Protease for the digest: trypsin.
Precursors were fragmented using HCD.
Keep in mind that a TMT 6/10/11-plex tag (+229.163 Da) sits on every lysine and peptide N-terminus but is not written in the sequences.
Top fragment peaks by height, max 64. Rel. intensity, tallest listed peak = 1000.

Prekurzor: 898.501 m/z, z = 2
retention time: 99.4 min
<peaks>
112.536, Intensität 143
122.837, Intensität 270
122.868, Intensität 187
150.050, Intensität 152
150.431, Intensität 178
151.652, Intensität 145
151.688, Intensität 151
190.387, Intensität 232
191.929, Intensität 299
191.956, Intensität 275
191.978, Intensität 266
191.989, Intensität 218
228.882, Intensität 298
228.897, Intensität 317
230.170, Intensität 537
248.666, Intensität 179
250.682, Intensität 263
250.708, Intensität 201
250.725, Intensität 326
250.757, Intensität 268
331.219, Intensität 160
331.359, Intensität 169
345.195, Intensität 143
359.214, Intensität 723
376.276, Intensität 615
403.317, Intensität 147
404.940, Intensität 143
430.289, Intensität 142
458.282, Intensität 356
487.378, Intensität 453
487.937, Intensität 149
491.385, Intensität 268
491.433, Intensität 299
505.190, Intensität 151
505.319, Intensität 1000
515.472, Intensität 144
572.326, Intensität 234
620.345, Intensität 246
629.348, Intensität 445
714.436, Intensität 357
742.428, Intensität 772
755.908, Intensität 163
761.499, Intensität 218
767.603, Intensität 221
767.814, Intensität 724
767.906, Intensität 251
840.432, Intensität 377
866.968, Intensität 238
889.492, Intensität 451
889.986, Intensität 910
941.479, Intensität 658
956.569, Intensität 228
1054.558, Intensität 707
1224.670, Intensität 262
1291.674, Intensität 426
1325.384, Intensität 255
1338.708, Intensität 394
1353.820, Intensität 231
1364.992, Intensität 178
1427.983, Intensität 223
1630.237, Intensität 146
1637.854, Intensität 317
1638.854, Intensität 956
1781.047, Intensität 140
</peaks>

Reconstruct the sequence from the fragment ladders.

The precursor's neutral mass is 1794.987 Da, given m/z 898.501 and charge 2+.

y ladder, starting at 19.018 for water plus a proton, read from the C-terminus:
y1 376.276: +357.258 = K(+229.16)
y2 505.319: +129.043 = E
y3 620.345: +115.026 = D
y5 840.432: +220.087 = possibly G + Y
y6 941.479: +101.047 = T
y7 1054.558: +113.079 = L/I
y9 1224.670: +170.112 = possibly A + V, or G + L/I
y10 1338.708: +114.038 = N
Whole peptide (MH+) minus the last y ion: 457.29 = possibly D + L/I, or E + V, after taking off the terminal +229.16

b-ion ladder, read starting at the N-terminus, from a single proton (1.007):
b1 359.214: +358.207 = E with the terminal +229.16
b2 458.282: +99.068 = V
b3 572.326: +114.044 = N
b4 629.348: +57.022 = G
b5 742.428: +113.080 = L/I
b7 956.569: +214.141 = possibly L/I + T
b? 1291.674: +335.105 = unidentified residues
MH+ less water exceeds the last b ion by 486.31, corresponding to possibly E + K(+229.16)

Result: EVNGLLT[220.087]DEK, incomplete where a mass is shown. L stands for leucine or isoleucine, which have the same mass.

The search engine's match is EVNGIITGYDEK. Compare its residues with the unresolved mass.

GY weighs 220.085, for the gap of 220.087.
Its calculated mass is 1794.977 Da, and the precursor gives 1794.987.

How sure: near certain
Marked peaks:
230.170,cleaved tag
331.219,a1
359.214,b1
376.276,y1
430.289,a2
458.282,b2
505.319,y2
572.326,b3
620.345,y3
629.348,b4
714.436,a5
742.428,b5
840.432,y5
889.492,precursor-H2O++
889.986,precursor-NH3++
941.479,y6
956.569,b7
1054.558,y7
1224.670,y9
1291.674,b10
1338.708,y10